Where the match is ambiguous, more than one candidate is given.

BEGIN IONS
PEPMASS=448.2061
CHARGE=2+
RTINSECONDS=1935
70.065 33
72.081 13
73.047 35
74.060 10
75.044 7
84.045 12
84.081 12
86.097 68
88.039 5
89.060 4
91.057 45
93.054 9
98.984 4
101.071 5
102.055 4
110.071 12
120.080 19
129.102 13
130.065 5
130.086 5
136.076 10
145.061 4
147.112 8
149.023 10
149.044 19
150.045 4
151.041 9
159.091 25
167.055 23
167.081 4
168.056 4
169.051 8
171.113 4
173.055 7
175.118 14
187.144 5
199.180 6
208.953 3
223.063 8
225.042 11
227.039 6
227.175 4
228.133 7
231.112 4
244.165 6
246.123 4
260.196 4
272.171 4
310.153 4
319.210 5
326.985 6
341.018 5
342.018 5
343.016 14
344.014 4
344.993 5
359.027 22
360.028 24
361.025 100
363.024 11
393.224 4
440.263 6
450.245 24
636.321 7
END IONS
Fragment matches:
y1 +R	175.118
y3 +AF	393.224
y4 +G	450.245
y5 +W	636.321
b2 +DG	173.055
y5-NH3++	310.153
a1	88.039
a2	145.061
F immonium	120.080
W immonium	159.091
Candidate: DGSWGAFR (90%)
Mods: none | Chemical formula: C40H54N12O12 | Matched intensity: 14% | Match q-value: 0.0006 | Residues the ladder does not order: D1-G2, A6-F7

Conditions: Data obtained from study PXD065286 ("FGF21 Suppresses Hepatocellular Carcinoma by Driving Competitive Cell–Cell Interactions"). Sample origin: Canis lupus familiaris. Sample details: strain: MDCK; material: cells; genotype: FLAG-tagged ASK1 stable expression with tetracycline-inducible Scrib shRNA; extract: biotin switch, anti-FLAG immunoprecipitation of ASK1, trypsin digest. Enzyme used for proteolysis: trypsin. The experiment used Q Exactive as its mass spectrometer.